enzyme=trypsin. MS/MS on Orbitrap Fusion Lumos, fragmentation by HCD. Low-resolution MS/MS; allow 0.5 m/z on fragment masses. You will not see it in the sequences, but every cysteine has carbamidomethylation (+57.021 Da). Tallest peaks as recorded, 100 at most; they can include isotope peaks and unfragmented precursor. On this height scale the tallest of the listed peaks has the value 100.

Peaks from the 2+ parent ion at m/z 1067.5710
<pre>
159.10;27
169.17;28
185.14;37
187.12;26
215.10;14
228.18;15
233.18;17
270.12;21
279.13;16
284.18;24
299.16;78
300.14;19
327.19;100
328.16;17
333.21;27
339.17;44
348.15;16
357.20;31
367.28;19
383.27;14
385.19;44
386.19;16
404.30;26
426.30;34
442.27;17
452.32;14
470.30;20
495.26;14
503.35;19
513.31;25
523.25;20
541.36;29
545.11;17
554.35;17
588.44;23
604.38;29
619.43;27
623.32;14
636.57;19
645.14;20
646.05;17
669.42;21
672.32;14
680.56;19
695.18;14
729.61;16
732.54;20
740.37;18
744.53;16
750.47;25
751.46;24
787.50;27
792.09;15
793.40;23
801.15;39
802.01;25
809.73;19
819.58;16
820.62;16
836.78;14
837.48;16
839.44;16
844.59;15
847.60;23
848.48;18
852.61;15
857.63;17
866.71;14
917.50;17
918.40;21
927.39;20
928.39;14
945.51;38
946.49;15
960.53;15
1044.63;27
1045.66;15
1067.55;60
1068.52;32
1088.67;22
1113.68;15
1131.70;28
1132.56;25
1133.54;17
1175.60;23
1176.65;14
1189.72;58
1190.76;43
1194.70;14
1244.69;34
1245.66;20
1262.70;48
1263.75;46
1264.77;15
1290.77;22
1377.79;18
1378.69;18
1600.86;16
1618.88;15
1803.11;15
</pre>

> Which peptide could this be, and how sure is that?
{"YYVSPVVHVSMPTGTLAVIT": "99%"}

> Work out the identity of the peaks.
  233.18 y2
  1189.72 y12
  327.19 b2
  426.30 b3
  513.31 b4
  945.51 b8
  1044.63 b9
  1131.70 b10
  1262.70 b11
  680.56 b12++
  1618.88 b15
  1803.11 b17
  495.26 b4-H2O
  1113.68 b10-H2O
  1244.69 b11-H2O
  1600.86 b15-H2O
  299.16 a2
  917.50 a8
  946.49 b8 13C
  1045.66 b9 13C
  1132.56 b10 13C
  1190.76 y12 13C
  1245.66 b11-H2O 13C
  1263.75 b11 13C

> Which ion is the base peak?
m/z 327.19, ion b2, the first 2 residues (YY), charge 1+.

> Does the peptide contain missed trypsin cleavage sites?
Count: 0.

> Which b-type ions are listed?
b2, b3, b4, b8, b9, b10, b11, b12, b15 and b17.

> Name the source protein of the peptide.
RNA editing complex protein MP63 (Tb10.6k15.2310, Q38AE3), residues 568 to 587.